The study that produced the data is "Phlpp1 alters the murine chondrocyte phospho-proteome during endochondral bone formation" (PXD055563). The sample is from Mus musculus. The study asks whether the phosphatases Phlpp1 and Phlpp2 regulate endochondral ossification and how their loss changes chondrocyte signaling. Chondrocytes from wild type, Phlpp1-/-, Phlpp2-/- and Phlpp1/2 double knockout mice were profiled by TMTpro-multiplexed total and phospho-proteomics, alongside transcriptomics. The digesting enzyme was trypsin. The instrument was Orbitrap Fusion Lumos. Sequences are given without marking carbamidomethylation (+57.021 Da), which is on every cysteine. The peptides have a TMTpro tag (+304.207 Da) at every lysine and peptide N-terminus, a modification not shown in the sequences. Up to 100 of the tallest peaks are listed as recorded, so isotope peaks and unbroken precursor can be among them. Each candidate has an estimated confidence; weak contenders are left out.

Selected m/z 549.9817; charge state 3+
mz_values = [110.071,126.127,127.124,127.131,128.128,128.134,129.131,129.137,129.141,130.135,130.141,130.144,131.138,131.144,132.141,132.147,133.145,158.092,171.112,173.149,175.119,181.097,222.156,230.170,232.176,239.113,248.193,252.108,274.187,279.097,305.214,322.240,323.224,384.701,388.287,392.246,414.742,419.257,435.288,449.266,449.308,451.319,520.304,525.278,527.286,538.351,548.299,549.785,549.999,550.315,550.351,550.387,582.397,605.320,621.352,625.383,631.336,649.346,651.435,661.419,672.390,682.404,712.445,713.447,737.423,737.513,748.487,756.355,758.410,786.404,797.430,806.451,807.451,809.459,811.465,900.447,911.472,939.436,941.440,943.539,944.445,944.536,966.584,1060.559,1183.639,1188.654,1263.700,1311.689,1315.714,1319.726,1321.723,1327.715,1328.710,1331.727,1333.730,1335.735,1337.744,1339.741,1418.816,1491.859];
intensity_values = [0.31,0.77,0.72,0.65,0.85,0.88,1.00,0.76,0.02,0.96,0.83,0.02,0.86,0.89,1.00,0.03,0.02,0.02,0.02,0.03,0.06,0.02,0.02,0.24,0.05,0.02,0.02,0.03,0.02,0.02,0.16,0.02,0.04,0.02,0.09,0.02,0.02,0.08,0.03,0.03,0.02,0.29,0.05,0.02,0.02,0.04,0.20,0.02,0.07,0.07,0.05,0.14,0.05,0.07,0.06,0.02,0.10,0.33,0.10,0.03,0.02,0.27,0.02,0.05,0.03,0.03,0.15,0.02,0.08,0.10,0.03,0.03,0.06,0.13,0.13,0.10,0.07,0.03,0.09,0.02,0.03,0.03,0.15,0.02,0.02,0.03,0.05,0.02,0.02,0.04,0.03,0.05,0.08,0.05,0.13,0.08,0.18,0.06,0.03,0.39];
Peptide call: NETHNPTVK
Estimated confidence: very strong
Chemical formula: C59[13C]14H120N16[15N]4O22
Explained intensity: 76%
Bonds covered: 7 of 8
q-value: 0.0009
Protein's organism: Mus musculus
Neutral mass: 1646.923 Da
Labelled peaks: 110.071 is immonium H | 126.127 is tag reporter | 127.124 is tag reporter | 127.131 is tag reporter | 128.128 is tag reporter | 128.134 is tag reporter | 129.131 is tag reporter | 129.137 is tag reporter | 129.141 is tag reporter | 130.135 is tag reporter | 130.141 is tag reporter | 130.144 is tag reporter | 131.138 is tag reporter | 131.144 is tag reporter | 132.141 is tag reporter | 132.147 is tag reporter | 133.145 is tag reporter | 305.214 is tag ion | 384.701 is b4-H2O 2+ | 419.257 is b1 | 451.319 is y1 | 520.304 is a2 | 548.299 is b2 | 621.352 is a3 | 631.336 is b3-H2O | 649.346 is b3 | 651.435 is y3 | 748.487 is y4 | 758.410 is a4 | 786.404 is b4 | 900.447 is b5